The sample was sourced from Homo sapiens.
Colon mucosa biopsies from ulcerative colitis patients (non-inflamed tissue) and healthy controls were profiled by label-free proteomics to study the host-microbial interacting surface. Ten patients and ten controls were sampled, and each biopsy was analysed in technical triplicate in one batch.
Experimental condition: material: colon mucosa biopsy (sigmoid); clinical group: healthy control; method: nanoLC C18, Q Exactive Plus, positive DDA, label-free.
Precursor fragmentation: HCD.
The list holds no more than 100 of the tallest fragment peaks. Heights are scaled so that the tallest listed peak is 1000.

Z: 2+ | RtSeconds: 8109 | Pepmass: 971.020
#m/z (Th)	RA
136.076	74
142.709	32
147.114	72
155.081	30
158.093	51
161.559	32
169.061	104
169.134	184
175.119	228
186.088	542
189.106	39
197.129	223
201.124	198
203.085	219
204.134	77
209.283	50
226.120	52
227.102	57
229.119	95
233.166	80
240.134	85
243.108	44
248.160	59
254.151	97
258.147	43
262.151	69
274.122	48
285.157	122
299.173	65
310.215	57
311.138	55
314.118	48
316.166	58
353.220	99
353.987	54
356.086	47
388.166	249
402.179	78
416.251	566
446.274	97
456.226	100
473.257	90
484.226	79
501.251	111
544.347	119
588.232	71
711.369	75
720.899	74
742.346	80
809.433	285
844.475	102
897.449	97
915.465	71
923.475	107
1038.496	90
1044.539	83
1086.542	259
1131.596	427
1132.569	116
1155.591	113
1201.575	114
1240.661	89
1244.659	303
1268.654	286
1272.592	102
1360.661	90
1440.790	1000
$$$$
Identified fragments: 147.114 is y1; 248.160 is y2; 416.251 is y4; 544.347 is y5; 844.475 is y7; 1044.539 is y9; 1131.596 is y10; 1244.659 is y11; 1440.790 is y13; 720.899 is y13++; 388.166 is b3; 501.251 is b4; 484.226 is b4-NH3; 473.257 is a4; 310.215 is int. LPV
Interpretation: QVC[Carbamidomethyl]LPVISAENWKPATK (almost certain, 99%)
Mods: carbamidomethylation on C3
Calculated monoisotopic mass: 1940.0190 Da
Explained intensity: 38%
Neutral mass: 1940.025 Da